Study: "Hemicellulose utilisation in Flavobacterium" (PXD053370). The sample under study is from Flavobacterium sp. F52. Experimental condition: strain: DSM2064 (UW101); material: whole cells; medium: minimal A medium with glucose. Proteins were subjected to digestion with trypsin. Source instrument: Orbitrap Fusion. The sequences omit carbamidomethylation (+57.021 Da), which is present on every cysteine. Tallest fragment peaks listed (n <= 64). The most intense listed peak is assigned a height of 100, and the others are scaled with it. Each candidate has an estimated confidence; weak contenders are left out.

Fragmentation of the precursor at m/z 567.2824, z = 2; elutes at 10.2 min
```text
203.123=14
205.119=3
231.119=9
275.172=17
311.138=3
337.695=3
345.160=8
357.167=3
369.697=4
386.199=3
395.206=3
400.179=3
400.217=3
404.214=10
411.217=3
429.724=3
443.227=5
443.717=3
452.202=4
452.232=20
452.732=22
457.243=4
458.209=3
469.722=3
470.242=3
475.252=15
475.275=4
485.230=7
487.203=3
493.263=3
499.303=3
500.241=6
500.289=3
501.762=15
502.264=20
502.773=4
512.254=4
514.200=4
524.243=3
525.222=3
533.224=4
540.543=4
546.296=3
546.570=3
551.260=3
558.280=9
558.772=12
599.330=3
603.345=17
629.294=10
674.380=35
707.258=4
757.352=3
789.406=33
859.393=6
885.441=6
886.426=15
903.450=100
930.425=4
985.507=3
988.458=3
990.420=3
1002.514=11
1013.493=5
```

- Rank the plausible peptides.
  - MVNDAKAEAGK (high)

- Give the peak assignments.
  y3+ +AGK: 275.172
y4+ +E: 404.214
y5+ +A: 475.252
y6+ +K: 603.345
y7+ +A: 674.380
y7++: 337.695
y8+ +D: 789.406
y8++: 395.206
y9+ +N: 903.450
y9++: 452.232
y10+ +V: 1002.514
y10++: 501.762
b2+ +MV: 231.119
b3+ +N: 345.160
b8+: 859.393
b9+ +A: 930.425
y4-H2O+: 386.199
y5-H2O+: 457.243
y9-H2O+: 885.441
y9-NH3+: 886.426
y9-H2O++: 443.227
y9-NH3++: 443.717
y10-NH3+: 985.507
b5-NH3+: 514.200
b7-NH3++: 357.167
b10-H2O++: 485.230
a2+: 203.123
parent-H2O++: 558.280
parent-NH3++: 558.772
internal-VNDA: 400.179
internal-AKAE: 400.217
y9++ 13C: 452.732

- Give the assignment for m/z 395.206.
  m/z 395.206 = y8++; the last 8 residues (DAKAEAGK), charge 2+.